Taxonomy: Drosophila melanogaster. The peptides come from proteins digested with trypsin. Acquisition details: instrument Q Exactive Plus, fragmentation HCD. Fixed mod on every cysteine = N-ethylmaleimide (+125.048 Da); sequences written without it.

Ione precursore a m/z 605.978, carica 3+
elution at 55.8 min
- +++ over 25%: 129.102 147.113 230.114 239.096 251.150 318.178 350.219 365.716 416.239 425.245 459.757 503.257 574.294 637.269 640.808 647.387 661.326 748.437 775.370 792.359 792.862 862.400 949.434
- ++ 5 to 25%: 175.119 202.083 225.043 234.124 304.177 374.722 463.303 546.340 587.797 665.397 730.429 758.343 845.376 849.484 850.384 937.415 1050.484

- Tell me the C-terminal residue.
  Lysine, i.e. K.

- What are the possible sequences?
  LHVLTTTTSSNSAGQGNK, probability 99%

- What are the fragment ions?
  147.11 y1 | 318.18 y3 | 503.26 y5 | 574.29 y6 | 661.33 y7 | 775.37 y8 | 862.40 y9 | 949.43 y10 | 1050.48 y11 | 251.15 b2 | 350.22 b3 | 463.30 b4 | 665.40 b6 | 129.10 y1-H2O | 758.34 y8-NH3 | 845.38 y9-NH3 | 546.34 b5-H2O | 647.39 b6-H2O | 748.44 b7-H2O | 374.72 b7-H2O 2+ | 849.48 b8-H2O | 425.25 b8-H2O 2+ | 202.08 internal-SN

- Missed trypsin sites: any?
  Missed cleavages: none.